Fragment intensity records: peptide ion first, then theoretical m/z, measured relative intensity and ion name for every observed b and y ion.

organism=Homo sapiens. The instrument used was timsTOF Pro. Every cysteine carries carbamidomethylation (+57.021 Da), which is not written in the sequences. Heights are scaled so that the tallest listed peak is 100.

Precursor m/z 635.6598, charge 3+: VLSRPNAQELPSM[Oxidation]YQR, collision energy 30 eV
399.184 29 y6(2+)
433.746 34 b8(2+)
456.293 16 b4
466.241 26 y3
498.267 38 b9(2+)
613.276 27 y4
700.308 22 y5
738.426 25 b7
797.361 67 y6
846.910 33 y14(2+)
866.484 28 b8
903.452 29 y15(2+)
910.445 19 y7
995.527 100 b9
1039.488 15 y8
1108.611 15 b10
1167.546 26 y9

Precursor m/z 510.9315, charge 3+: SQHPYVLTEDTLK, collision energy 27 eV
260.197 12 y2
307.140 19 b5(2+)
353.157 55 b3
356.674 8 b6(2+)
361.245 13 y3
413.216 5 b7(2+)
450.210 10 b4
476.271 8 y4
589.819 11 y10(2+)
605.314 13 y5
613.273 41 b5
706.362 100 y6
712.341 50 b6
722.378 7 y12(2+)
819.446 35 y7
825.425 11 b7
918.514 5 y8
926.473 5 b8
1081.578 6 y9
1178.630 7 y10

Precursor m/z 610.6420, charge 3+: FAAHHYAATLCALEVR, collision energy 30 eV
274.187 54 y2
399.688 84 b7(2+)
403.230 82 y3
427.209 41 b4
435.206 54 b8(2+)
485.730 67 b9(2+)
516.314 42 y4
564.268 51 b5
587.351 92 y5
714.348 27 b13(2+)
727.331 41 b6
747.382 100 y6
770.888 11 y13(2+)
798.368 40 b7
828.404 61 b15(2+)
860.466 38 y7
869.405 22 b8
961.514 29 y8
970.453 57 b9
1032.551 11 y9
1083.537 15 b10
1103.588 32 y10
1266.651 45 y11
1403.710 52 y12

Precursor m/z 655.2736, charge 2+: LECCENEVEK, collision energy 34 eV
243.134 100 b2
276.155 45 y2
375.224 46 y3
403.165 30 b3
618.309 50 y5
747.352 29 y6
907.383 57 y7
1067.413 36 y8
1163.434 19 b9
1196.456 29 y9

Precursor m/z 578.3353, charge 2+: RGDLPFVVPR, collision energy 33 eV
272.172 33 y2
329.157 55 b3
371.240 17 y3
442.241 20 b4
470.309 30 y4
539.294 10 b5
617.377 34 y5
686.362 87 b6
714.430 100 y6
785.430 74 b7
827.514 46 y7
884.499 56 b8
942.541 18 y8
981.552 16 b9
999.562 49 y9

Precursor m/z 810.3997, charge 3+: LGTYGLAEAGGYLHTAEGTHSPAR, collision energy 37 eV
272.160 47 b3
343.209 62 y3
435.224 47 b4
492.245 44 b5
567.300 77 y5
582.281 49 y11(2+)
605.329 33 b6
638.823 48 y12(2+)
676.366 43 b7
720.355 59 y13(2+)
725.369 45 y7
748.866 83 y14(2+)
777.376 34 y15(2+)
788.394 44 b16(2+)
805.409 50 b8
812.895 40 y16(2+)
854.411 9 y8
876.446 13 b9
877.416 57 y17(2+)
912.935 100 y18(2+)
925.449 32 y9
969.477 71 y19(2+)
990.489 49 b11
997.988 51 y20(2+)
1026.496 20 y10
1079.519 49 y21(2+)
1158.554 46 y23(2+)
1163.555 26 y11

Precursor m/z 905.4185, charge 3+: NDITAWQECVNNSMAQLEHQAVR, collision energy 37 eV
343.161 60 b3
444.209 72 b4
701.325 47 b6
739.385 53 y6
878.914 84 y15(2+)
943.436 93 y16(2+)
1007.465 61 y17(2+)
1100.505 100 y18(2+)
1136.023 85 y19(2+)
1182.605 35 y10
1186.547 33 y20(2+)
1243.089 35 y21(2+)